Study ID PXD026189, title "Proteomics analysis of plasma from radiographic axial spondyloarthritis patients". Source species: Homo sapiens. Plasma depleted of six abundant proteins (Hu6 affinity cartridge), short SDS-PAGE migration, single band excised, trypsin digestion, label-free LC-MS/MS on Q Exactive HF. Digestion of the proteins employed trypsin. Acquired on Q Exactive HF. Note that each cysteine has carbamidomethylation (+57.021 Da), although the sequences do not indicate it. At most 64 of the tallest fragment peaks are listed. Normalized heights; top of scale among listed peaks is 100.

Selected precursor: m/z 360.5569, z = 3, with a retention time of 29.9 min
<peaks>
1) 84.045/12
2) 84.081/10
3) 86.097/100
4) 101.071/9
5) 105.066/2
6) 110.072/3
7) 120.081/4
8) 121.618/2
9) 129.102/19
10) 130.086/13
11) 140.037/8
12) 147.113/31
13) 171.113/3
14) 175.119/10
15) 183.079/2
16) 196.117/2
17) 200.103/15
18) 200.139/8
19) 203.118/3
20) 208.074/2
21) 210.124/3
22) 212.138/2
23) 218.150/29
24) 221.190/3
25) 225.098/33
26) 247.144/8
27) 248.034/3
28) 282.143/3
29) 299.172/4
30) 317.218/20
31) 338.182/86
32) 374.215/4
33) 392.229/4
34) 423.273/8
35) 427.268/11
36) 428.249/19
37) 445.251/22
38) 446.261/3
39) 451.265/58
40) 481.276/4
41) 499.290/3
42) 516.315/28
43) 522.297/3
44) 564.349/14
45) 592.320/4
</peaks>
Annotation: y1 +K at 147.113; y2 +A at 218.150; y3 +V at 317.218; y5 +AQ at 516.315; b2 +SH at 225.098; b3 +L at 338.182; b4 +I at 451.265; b5 +I at 564.349; y1-H2O at 129.102; y1-NH3 at 130.086; y2-H2O at 200.139; y4-H2O at 427.268; y4-NH3 at 428.249; y5-NH3 at 499.290; a4 at 423.273; int(VA) at 171.113; int(AQ) at 200.103; int(AQV) at 299.172; imm(Q-NH3) at 84.045; imm(K-NH3) at 84.081; imm(L/I) at 86.097; imm(Q) at 101.071; imm(H) at 110.072
Call: SHLIIAQVAK
Confidence: 0.99
Precursor error: -0.9 ppm
Backbone bonds with an ion: 7 of 9
Protein match: Biotinidase (BTD, P43251)
Order taken from the database: S1-H2, A6-Q7